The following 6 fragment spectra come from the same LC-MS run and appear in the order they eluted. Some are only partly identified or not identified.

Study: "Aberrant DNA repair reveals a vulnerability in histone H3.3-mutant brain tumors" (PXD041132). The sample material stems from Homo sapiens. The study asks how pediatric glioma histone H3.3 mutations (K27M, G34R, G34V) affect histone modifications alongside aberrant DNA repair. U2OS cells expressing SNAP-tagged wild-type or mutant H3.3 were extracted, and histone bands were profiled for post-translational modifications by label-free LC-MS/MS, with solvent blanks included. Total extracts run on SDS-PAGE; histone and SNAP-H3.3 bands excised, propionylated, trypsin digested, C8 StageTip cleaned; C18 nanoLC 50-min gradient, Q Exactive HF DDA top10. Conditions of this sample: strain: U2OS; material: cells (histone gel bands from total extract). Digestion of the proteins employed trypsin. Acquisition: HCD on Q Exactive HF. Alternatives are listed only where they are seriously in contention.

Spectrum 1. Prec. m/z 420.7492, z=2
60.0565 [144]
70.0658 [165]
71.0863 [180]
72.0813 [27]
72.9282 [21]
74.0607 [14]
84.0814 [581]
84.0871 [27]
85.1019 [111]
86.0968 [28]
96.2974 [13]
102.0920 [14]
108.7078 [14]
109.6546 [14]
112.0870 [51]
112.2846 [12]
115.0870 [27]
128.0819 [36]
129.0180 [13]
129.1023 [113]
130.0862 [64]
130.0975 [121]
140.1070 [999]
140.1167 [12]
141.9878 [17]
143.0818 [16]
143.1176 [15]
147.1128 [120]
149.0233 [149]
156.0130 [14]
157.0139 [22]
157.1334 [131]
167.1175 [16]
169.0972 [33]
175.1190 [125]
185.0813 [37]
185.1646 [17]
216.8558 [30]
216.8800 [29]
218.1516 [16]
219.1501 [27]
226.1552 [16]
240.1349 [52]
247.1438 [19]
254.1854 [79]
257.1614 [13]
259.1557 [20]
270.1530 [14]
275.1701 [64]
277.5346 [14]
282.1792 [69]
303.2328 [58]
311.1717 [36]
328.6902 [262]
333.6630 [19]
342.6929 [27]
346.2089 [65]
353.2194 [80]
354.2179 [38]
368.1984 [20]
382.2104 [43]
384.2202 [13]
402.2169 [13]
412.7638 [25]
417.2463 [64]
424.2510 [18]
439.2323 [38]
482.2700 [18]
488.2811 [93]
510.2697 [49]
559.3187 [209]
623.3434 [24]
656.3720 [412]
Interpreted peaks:
147.1128: y1
218.1516: y2
275.1701: y3
346.2089: y4
417.2463: y5
488.2811: y6
559.3187: y7
656.3720: y8
328.6902: y8(2+)
282.1792: b2
353.2194: b3
424.2510: b4
623.3434: b7
129.1023: y1-18
130.0862: y1-17
257.1614: y3-18
157.1334: a1
254.1854: a2
240.1349: internal-PAA
311.1717: internal-PAAA
382.2104: internal-PAAAA
439.2323: internal-PAAAAG
70.0658: P immonium
84.0814: K-17 immonium
Assignment: K[Propionyl]PAAAAGAK
Confidence in the match: 0.85
Alternative assignments: [Propionyl]-KPAAAAGAK (0.05)
Modifications: propionylation on K1
Protein: Histone H1.4 (H1-4, P10412)
Precursor neutral mass: 839.484 Da

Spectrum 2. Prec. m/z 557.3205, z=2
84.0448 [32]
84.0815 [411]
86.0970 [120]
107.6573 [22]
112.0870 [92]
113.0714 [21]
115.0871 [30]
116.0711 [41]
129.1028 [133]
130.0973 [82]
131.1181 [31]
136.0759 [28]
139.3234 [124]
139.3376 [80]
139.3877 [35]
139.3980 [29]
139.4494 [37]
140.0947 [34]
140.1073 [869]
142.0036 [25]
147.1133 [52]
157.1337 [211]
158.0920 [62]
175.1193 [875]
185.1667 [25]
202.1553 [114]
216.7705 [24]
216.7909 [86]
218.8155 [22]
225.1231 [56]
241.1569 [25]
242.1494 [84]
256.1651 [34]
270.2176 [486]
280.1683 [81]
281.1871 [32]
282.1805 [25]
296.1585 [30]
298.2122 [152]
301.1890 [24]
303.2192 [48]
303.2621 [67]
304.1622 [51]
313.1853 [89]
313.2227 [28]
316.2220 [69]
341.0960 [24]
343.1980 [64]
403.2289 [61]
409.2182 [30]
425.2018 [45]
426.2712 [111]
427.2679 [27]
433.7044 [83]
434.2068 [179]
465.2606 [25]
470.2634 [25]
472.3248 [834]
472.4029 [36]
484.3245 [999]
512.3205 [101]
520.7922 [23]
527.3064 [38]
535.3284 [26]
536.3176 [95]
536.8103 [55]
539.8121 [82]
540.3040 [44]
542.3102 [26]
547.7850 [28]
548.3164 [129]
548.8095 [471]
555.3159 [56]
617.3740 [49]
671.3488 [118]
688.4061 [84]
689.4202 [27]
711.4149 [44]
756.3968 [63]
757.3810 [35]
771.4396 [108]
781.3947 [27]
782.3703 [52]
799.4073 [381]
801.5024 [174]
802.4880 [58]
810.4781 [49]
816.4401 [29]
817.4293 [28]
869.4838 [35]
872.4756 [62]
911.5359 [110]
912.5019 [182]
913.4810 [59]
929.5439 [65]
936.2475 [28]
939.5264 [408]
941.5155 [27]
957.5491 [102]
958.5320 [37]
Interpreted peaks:
175.1193: y1
304.1622: y2
403.2289: y3
280.1683: y4(2+)
816.4401: y6
465.2606: y7(2+)
298.2122: b2
426.2712: b3
555.3159: b4
711.4149: b5
810.4781: b6
939.5264: b7
470.2634: b7(2+)
158.0920: y1-17
542.3102: y4-17
671.3488: y5-17
799.4073: y6-17
912.5019: y7-17
281.1871: b2-17
157.1337: a1
270.2176: a2
911.5359: a7
548.3164: parent-18(2+)
548.8095: parent-17(2+)
84.0448: E-18 immonium
86.0970: L/I immonium
112.0870: R-17 immonium
Assignment: K[Propionyl]LQERVER
Confidence in the match: 0.90
Modifications: propionylation on K1
Protein: Protein kinase C and casein kinase substrate in neurons protein 3 (PACSIN3, Q9UKS6)
Precursor neutral mass: 1112.626 Da

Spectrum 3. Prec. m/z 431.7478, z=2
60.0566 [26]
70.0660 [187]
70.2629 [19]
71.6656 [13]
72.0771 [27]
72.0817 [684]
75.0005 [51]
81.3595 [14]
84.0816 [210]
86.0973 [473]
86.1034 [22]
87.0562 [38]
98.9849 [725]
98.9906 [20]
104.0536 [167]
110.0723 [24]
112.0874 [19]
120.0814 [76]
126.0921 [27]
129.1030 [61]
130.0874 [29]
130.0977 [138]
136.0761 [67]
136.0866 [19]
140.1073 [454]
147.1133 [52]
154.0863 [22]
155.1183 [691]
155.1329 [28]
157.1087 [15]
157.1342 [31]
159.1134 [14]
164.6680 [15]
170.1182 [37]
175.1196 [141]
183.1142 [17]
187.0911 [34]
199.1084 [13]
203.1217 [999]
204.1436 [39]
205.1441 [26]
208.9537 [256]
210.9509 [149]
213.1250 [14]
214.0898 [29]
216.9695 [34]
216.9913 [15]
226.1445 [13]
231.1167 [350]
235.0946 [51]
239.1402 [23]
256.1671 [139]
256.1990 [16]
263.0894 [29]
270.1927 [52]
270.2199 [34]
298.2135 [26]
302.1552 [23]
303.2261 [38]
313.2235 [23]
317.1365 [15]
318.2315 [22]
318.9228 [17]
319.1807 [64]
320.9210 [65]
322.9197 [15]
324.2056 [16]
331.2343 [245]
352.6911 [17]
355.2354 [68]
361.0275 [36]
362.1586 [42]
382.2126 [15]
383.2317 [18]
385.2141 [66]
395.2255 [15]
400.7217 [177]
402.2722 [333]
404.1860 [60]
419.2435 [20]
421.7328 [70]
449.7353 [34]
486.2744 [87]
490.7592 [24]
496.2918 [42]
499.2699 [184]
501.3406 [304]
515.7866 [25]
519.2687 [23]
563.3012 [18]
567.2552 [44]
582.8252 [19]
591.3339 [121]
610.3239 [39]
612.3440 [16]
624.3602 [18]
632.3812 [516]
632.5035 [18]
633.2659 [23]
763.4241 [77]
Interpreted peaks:
147.1133: y1
331.2343: y2
402.2722: y3
501.3406: y4
632.3812: y5
763.4241: y6
382.2126: y6(2+)
231.1167: b2
362.1586: b3
129.1030: y1-18
130.0874: y1-17
313.2235: y2-18
203.1217: a2
302.1552: internal-MVA
355.2354: internal-VAK[Propionyl]
486.2744: internal-MVAK[Propionyl]
72.0817: V immonium
84.0816: K-17 immonium
104.0536: M immonium
Assignment: VMMVAK[Propionyl]K
Confidence in the match: 0.90
Modifications: propionylation on K6
Protein: Protein disulfide-isomerase A3 (PDIA3, P30101)
Precursor neutral mass: 861.481 Da

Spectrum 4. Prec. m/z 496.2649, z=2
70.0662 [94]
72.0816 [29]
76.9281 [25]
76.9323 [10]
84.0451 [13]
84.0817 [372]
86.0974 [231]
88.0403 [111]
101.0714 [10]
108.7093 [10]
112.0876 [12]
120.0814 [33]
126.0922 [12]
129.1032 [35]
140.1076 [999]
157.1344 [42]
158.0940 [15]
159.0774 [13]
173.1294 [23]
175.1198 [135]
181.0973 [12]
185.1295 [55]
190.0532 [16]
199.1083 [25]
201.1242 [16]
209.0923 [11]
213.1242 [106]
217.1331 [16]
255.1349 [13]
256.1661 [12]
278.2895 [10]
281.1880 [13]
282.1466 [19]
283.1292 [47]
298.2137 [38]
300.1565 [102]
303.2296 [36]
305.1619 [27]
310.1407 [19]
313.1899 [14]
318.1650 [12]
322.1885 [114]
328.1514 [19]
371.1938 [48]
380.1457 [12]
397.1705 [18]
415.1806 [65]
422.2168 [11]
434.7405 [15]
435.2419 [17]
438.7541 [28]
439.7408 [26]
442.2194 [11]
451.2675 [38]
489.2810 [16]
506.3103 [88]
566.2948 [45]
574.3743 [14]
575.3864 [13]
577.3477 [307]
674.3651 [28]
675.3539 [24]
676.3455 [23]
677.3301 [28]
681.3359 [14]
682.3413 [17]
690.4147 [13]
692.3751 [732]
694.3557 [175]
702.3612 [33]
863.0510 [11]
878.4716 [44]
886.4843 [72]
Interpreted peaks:
175.1198: y1
322.1885: y2
506.3103: y3
577.3477: y4
692.3751: y5
438.7541: y6(2+)
300.1565: b2
415.1806: b3
158.0940: y1-17
305.1619: y2-17
489.2810: y3-17
674.3651: y5-18
675.3539: y5-17
282.1466: b2-18
283.1292: b2-17
397.1705: b3-18
88.0403: a1
371.1938: internal-K[Propionyl]DA
112.0876: R-17 immonium
120.0814: F immonium
Assignment: DK[Propionyl]DAK[Propionyl]FR
Confidence in the match: 0.90
Modifications: propionylation on K2 and propionylation on K5
Protein: Small ribosomal subunit protein uS15 (RPS13, P62277)
Precursor neutral mass: 990.515 Da

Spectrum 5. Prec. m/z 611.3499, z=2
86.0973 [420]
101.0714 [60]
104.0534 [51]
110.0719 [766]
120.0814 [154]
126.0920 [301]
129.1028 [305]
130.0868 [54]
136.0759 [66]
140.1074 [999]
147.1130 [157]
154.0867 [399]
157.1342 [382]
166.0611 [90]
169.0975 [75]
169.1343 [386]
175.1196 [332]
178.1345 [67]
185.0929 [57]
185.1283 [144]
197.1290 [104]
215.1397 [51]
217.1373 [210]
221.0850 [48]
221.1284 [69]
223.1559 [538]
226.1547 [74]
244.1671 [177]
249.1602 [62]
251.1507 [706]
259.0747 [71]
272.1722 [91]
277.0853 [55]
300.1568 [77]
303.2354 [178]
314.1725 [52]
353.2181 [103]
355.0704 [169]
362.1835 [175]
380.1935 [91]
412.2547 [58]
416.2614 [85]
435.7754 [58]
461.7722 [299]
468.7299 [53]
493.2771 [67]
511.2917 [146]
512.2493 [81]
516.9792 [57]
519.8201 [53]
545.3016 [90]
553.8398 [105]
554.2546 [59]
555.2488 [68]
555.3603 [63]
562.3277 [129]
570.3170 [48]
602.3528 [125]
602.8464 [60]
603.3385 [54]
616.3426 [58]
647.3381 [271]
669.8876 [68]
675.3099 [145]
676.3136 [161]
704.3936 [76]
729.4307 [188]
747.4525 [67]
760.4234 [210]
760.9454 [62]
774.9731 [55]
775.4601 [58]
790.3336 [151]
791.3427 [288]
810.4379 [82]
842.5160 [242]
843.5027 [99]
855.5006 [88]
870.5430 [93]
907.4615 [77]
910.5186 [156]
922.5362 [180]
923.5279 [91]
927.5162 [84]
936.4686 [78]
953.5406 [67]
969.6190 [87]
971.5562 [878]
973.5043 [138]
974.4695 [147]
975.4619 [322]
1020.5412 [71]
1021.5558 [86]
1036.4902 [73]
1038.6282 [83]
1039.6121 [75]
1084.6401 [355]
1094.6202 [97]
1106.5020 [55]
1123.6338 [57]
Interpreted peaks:
175.1196: y1
416.2614: y3
545.3016: y4
729.4307: y5
842.5160: y6
971.5562: y7
1084.6401: y8
251.1507: b2
380.1935: b3
493.2771: b4
953.5406: y7-18
362.1835: b3-18
223.1559: a2
602.3528: parent-18(2+)
602.8464: parent-17(2+)
86.0973: L/I immonium
110.0719: H immonium
Assignment: HLELK[Propionyl]EK[Propionyl]GR
Confidence in the match: 0.90
Modifications: propionylation on K5 and propionylation on K7
Protein: N-alpha-acetyltransferase 10 (NAA10, P41227)
Precursor neutral mass: 1220.685 Da

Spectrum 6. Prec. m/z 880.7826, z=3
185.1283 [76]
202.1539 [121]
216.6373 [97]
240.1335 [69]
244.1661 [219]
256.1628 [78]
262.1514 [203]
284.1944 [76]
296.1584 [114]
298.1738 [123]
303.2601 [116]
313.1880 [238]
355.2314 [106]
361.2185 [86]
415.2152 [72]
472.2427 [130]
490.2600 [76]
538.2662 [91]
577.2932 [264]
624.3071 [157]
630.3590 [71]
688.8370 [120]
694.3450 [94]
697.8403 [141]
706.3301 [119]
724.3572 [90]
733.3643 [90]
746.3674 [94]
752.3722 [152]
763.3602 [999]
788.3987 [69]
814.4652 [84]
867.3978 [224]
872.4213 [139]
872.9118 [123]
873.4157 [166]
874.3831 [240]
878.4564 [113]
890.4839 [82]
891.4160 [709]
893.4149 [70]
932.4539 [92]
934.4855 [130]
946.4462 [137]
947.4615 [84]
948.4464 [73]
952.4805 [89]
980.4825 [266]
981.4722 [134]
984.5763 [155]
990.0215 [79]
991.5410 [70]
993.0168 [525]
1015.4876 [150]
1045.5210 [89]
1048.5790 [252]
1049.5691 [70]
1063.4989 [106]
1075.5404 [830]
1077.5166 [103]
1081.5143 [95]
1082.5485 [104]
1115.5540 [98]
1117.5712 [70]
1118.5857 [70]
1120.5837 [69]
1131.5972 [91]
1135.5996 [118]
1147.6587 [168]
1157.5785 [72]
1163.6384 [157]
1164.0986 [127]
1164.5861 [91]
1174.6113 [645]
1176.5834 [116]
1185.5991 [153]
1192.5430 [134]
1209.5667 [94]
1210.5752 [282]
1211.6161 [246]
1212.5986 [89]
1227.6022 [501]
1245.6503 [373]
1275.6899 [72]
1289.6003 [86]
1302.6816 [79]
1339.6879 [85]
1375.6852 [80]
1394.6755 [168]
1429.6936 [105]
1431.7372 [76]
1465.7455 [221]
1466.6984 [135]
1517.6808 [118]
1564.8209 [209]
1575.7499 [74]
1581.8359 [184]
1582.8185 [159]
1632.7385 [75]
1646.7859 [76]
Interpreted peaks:
262.1514: y2
1135.5996: y22(2+)
1227.6022: y24(2+)
1375.6852: b14
1120.5837: b23(2+)
891.4160: y8-18
948.4464: y9-18
Assignment: SPSPTPTPGPSRRGPSLGASSHQHSR via the M+2 peak
Confidence in the match: 0.45
Precursor neutral mass: 2639.326 Da (M+2 peak)